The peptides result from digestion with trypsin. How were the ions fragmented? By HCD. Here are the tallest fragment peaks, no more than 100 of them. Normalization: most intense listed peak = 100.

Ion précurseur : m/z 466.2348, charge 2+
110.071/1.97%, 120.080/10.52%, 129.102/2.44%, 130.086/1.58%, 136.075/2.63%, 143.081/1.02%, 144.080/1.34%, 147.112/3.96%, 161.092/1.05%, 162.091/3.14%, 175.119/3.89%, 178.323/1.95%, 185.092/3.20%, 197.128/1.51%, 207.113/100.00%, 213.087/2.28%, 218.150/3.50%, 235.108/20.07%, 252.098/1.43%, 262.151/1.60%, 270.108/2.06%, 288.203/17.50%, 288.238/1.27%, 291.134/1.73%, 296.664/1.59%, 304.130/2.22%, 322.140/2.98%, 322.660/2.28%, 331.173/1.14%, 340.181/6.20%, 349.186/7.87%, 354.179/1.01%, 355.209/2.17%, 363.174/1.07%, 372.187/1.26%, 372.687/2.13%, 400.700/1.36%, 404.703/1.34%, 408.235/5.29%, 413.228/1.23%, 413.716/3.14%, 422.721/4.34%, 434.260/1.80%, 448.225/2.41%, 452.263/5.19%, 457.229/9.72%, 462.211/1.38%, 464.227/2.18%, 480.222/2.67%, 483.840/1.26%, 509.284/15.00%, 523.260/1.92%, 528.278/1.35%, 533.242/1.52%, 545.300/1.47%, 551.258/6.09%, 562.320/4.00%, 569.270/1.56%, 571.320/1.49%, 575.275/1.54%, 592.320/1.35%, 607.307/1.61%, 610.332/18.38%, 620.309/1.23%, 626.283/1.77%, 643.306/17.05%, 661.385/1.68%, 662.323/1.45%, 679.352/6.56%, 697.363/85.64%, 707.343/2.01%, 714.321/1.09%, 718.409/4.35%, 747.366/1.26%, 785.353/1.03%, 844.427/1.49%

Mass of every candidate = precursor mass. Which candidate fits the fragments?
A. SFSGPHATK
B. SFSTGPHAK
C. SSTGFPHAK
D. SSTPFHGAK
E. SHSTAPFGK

(B)

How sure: 99%
Peak annotations:
110.071 → immonium H
120.080 → immonium F
129.102 → y1-H2O
130.086 → y1-NH3
147.112 → y1
207.113 → a2
218.150 → y2
235.108 → b2
296.664 → y6-H2O²⁺
304.130 → b3-H2O
322.140 → b3
340.181 → y7-H2O²⁺
349.186 → y7²⁺
355.209 → y3
413.716 → y8-H2O²⁺
422.721 → y8²⁺
452.263 → y4
457.229 → prec-H2O²⁺
509.284 → y5
592.320 → y6-H2O
610.332 → y6
679.352 → y7-H2O
697.363 → y7
714.321 → b7
785.353 → b8
844.427 → y8